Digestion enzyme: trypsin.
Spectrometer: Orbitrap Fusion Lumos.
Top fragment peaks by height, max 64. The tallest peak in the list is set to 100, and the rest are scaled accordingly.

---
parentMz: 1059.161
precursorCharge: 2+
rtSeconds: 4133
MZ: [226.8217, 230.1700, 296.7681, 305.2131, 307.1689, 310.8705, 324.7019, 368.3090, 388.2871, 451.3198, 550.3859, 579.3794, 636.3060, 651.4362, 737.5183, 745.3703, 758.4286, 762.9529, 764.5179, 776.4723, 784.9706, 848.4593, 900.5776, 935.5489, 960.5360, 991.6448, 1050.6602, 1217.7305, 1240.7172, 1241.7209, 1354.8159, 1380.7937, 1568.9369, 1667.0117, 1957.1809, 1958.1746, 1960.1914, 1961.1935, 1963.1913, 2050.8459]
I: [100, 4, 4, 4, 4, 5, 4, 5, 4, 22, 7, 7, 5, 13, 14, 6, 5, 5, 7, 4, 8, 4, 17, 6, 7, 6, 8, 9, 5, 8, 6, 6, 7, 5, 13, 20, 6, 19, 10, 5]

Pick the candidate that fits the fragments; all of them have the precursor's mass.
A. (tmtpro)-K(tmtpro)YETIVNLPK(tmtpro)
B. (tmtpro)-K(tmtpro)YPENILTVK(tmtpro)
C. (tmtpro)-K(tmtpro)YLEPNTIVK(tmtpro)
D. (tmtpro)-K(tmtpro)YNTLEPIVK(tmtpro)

Option B, (tmtpro)-K(tmtpro)YPENILTVK(tmtpro).

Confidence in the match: near certain
Peak labels:
mz,ion
451.3198,y1 +K(tmtpro)
550.3859,y2 +V
651.4362,y3 +T
764.5179,y4 +L
991.6448,y6 +NI
1217.7305,y8 +PE
1380.7937,y9 +Y
737.5183,b1 +(tmtpro)-K(tmtpro)
900.5776,b2 +Y
1240.7172,b5 +PEN
1667.0117,b9
1050.6602,precursor-NH3²⁺
305.2131,intact tag